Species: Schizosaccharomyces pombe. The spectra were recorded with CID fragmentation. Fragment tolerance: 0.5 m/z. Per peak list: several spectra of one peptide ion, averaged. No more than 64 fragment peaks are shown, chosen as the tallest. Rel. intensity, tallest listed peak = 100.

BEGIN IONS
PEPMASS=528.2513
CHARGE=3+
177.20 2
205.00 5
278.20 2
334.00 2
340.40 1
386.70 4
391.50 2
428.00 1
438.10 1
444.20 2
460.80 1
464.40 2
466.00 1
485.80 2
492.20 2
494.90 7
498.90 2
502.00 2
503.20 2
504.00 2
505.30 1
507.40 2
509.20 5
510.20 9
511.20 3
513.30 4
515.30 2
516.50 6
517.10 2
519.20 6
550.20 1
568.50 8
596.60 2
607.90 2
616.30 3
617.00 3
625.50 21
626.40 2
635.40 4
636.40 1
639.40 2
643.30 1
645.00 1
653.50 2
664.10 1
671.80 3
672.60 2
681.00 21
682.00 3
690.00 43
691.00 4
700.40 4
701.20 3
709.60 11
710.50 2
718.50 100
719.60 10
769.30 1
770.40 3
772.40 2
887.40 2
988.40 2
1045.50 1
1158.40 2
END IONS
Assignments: 205.00 (b2+); 386.70 (y6++); 494.90 (y8++); 568.50 (y9++); 616.30 (y10-H2O++); 625.50 (y10++); 635.40 (y5+); 636.40 (y5+ iso1); 681.00 (y11-H2O++); 690.00 (y11++); 709.60 (y12-H2O++ or b12-H2O++); 718.50 (y12++); 988.40 (y8+)
Candidates, best first:
#1 FGENFTDHMLIMK (confident, 99%)
Elemental formula: C71H107N17O20S2
Calculated monoisotopic mass: 1581.7320 Da
Organism: Schizosaccharomyces pombe